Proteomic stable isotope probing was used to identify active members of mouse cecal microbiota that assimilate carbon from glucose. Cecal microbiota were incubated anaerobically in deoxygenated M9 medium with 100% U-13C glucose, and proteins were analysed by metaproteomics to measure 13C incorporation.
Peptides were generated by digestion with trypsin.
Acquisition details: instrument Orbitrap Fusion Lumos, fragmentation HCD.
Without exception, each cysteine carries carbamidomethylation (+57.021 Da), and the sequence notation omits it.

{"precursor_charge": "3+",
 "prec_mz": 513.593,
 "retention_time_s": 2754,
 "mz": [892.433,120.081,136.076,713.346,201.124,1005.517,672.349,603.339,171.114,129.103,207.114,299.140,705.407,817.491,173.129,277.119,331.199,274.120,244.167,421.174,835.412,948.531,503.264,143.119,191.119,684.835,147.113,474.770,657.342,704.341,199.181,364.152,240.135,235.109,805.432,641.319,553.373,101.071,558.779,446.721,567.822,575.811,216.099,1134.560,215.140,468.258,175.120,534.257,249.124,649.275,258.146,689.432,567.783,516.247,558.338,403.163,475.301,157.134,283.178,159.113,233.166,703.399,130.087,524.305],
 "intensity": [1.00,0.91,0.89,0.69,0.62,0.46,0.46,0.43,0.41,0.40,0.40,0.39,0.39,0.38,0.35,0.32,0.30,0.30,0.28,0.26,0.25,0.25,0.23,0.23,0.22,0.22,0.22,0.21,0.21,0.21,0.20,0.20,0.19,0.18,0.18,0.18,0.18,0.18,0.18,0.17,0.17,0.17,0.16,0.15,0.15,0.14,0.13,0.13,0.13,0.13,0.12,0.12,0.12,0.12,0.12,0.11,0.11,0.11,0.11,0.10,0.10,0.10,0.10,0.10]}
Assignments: [(892.43, "y8"), (120.08, "immonium F"), (136.08, "immonium Y"), (713.35, "y13²⁺"), (1005.52, "y9"), (672.35, "y6"), (171.11, "b2"), (129.10, "y1-H2O"), (207.11, "int SF-CO"), (277.12, "int FE"), (331.20, "y3"), (244.17, "y2"), (421.17, "int GSFE"), (835.41, "y7"), (503.26, "y9²⁺"), (143.12, "a2"), (684.84, "y12²⁺"), (147.11, "y1"), (704.34, "y13-H2O²⁺"), (364.15, "int SFE"), (240.14, "b3-H2O"), (235.11, "int SF"), (641.32, "y11²⁺"), (558.78, "y10-H2O²⁺"), (446.72, "y8²⁺"), (1134.56, "y10"), (468.26, "y4"), (534.26, "b5"), (249.12, "int FE-CO"), (258.15, "b3"), (567.78, "y10²⁺"), (516.25, "b5-H2O"), (130.09, "y1-NH3")]
Peptide: IGSFELGYGFHSPK
Confidence: 99%
Other candidates: none found
Mods: none
Chemical formula: C73H103N17O20
Calculated mass: 1537.7565 Da
Backbone bonds with an ion: 12 of 13